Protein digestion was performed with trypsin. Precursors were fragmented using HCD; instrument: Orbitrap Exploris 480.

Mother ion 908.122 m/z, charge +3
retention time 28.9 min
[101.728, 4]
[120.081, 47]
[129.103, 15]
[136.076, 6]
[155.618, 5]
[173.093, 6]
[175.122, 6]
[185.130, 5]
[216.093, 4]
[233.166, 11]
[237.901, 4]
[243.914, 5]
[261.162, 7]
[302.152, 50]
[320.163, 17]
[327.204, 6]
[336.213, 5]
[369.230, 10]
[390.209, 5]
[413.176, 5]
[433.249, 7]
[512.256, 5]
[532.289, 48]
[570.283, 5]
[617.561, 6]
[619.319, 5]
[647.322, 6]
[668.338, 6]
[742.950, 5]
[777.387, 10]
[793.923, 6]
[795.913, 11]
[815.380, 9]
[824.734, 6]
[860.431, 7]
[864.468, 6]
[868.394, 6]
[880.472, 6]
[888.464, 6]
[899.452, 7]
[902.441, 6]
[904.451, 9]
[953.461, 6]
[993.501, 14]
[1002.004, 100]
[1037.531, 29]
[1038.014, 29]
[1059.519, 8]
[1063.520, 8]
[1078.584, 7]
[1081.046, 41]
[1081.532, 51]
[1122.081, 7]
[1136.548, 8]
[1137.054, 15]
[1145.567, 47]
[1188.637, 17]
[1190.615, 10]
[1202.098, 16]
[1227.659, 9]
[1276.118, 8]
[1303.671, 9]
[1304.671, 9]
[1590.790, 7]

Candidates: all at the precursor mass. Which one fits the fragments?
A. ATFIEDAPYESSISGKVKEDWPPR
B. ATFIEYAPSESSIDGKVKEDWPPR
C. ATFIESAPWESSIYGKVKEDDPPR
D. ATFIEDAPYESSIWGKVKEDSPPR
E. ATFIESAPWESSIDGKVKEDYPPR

Answer: E

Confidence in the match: 99%
Peak assignments: 120.081 (immonium F), 136.076 (immonium Y), 173.093 (b2), 175.122 (y1), 233.166 (int. FI-CO), 261.162 (int. FI), 302.152 (b3-H2O), 320.163 (b3), 369.230 (y3), 433.249 (b4), 532.289 (y4), 647.322 (y5), 795.913 (y14^2), 860.431 (b16^2), 902.441 (precursor-NH3^3), 904.451 (y7), 953.461 (y16^2), 993.501 (y17-NH3^2), 1002.004 (y17^2), 1037.531 (y18^2), 1081.046 (y19^2), 1136.548 (y20-H2O^2), 1137.054 (y20-NH3^2), 1145.567 (y20^2), 1188.637 (y10), 1202.098 (y21^2), 1303.671 (y11), 1304.671 (y11 M+1), 1590.790 (y14)